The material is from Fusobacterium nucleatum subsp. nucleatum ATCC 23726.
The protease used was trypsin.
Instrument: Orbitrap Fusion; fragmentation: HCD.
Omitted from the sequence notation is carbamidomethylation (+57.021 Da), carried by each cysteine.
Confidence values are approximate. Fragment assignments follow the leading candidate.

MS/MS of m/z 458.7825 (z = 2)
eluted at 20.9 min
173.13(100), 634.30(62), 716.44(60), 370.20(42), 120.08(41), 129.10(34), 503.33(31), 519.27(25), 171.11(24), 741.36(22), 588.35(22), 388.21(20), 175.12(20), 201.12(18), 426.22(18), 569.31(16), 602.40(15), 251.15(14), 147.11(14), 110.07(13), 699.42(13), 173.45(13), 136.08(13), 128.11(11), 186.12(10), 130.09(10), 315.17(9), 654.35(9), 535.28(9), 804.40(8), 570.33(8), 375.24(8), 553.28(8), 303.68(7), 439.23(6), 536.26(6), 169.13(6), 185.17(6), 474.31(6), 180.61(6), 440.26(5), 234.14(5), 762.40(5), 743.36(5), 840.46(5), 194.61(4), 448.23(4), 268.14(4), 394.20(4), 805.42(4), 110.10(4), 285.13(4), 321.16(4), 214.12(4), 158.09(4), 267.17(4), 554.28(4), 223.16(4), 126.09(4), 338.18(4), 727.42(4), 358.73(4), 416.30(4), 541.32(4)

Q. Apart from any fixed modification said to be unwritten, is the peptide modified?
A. No reportable modification.

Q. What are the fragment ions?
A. 147.11 is y1 +K, 416.30 is y3 +LR, 503.33 is y4 +S, 602.40 is y5 +V, 716.44 is y6 +N, 358.73 is y6++, 201.12 is b2 +SI, 315.17 is b3 +N, 129.10 is y1-H2O, 130.09 is y1-NH3, 699.42 is y6-NH3, 173.13 is a2

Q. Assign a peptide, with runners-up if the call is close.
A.
1) SINVSLRK [0.95]
Likely interfering peptide: HLHFVSTNTYR/3 at m/z 458.90, with 175.12 is y1, 251.15 is b2, 338.18 is y2, 388.21 is b3, 439.23 is y3, 535.28 is b4, 741.36 is y6